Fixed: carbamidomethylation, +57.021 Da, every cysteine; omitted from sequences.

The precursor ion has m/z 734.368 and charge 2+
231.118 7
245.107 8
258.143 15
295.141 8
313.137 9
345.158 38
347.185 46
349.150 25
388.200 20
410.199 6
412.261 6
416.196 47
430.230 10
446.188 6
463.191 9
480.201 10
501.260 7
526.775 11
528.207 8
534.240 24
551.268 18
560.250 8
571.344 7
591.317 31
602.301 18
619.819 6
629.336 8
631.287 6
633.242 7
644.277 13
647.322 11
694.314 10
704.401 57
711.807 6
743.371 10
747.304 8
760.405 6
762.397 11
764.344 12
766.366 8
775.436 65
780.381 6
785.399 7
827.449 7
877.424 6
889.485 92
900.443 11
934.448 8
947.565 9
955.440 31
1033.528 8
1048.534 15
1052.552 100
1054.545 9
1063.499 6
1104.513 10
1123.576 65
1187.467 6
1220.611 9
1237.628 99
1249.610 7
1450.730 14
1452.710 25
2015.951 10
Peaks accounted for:
591.32 → y5
704.40 → y6
775.44 → y7
889.49 → y8
1052.55 → y9
526.78 → y9++
1123.58 → y10
1237.63 → y11
231.12 → b2
345.16 → b3
416.20 → b4
764.34 → b7
877.42 → b8
258.14 → y2-H2O
1220.61 → y11-NH3
747.30 → b7-NH3
1104.51 → b10-NH3
388.20 → a4
349.15 → int NAY
463.19 → int NAYN
Peptide candidates:
- MVNAYNALLMAEK	99%
PTMs: none
Chemical formula: C64H106N16O19S2
Calculated mass: 1466.7262 Da
Share of listed intensity explained: 60%
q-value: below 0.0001
Protein: Subtilase family protein (SAMN05444388_101751, A0A1M5H8U8)
Protein positions: 528-540
Taxon: Flavobacterium johnsoniae
Neutral mass: 1466.721 Da
Order not fixed by the main ion series: M1-V2, L9-K13

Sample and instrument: The sample under study is from Flavobacterium johnsoniae. The enzyme used for digestion was trypsin. Spectra were acquired on timsTOF Pro.